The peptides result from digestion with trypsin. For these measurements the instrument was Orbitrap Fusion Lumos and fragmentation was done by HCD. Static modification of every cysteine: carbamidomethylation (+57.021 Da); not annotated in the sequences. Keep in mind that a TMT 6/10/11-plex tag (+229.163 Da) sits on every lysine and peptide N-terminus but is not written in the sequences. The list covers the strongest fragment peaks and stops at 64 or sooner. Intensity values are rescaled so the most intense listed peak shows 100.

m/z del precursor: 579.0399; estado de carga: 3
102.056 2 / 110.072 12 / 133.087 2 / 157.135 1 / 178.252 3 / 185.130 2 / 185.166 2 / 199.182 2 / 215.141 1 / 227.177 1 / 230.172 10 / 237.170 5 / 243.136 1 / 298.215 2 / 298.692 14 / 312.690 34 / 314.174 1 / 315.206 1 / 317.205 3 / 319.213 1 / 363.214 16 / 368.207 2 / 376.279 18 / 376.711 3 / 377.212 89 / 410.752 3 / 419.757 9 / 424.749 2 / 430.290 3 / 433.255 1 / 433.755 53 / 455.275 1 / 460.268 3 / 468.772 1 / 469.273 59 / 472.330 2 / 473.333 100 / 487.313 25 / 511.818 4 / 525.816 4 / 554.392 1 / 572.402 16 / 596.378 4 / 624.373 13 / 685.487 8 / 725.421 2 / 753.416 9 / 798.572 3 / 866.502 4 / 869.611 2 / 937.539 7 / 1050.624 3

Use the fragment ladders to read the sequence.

The precursor ion at m/z 579.0399 carries charge 3+, so its neutral mass is 1734.098 Da.

y ladder (C-terminus first), start = water + proton (19.018):
y1 376.279: +357.261 = K(+229.16)
y2 473.333: +97.054 = P
y3 572.402: +99.069 = V
y4 685.487: +113.085 = L/I
y5 798.572: +113.085 = L/I
y6 869.611: +71.039 = A
From the final y ion to the whole peptide (MH+): 865.49 = a gap, not read here

b series, read from the N-terminus, starting from a proton (1.007):
b1 317.205: +316.198 = S with the terminal +229.16
b2 430.290: +113.085 = L/I
b3 487.313: +57.023 = G
b4 624.373: +137.060 = H
b5 753.416: +129.043 = E
b6 866.502: +113.086 = L/I
b7 937.539: +71.037 = A
b8 1050.624: +113.085 = L/I

The spectrum is assigned to SIGHELAIIVPK, calculated mass 1734.081 Da. The masses do not tell L from I, so that choice is not read from the ladders.

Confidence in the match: 0.99
Peaks accounted for:
mz,ion
376.279,y1
473.333,y2
237.170,y2++
572.402,y3
685.487,y4
798.572,y5
869.611,y6
317.205,b1
430.290,b2
487.313,b3
624.373,b4
312.690,b4++
753.416,b5
377.212,b5++
866.502,b6
433.755,b6++
937.539,b7
469.273,b7++
1050.624,b8
525.816,b8++
554.392,y3-H2O
368.207,b5-H2O++
424.749,b6-H2O++
460.268,b7-H2O++
596.378,a4
725.421,a5
157.135,int. LA-CO
185.130,int. LA
199.182,int. II-CO
215.141,int. EL-CO
227.177,int. II
243.136,int. EL
298.215,int. LAI
314.174,int. ELA
102.056,imm(E)
110.072,imm(H)
230.172,whole tag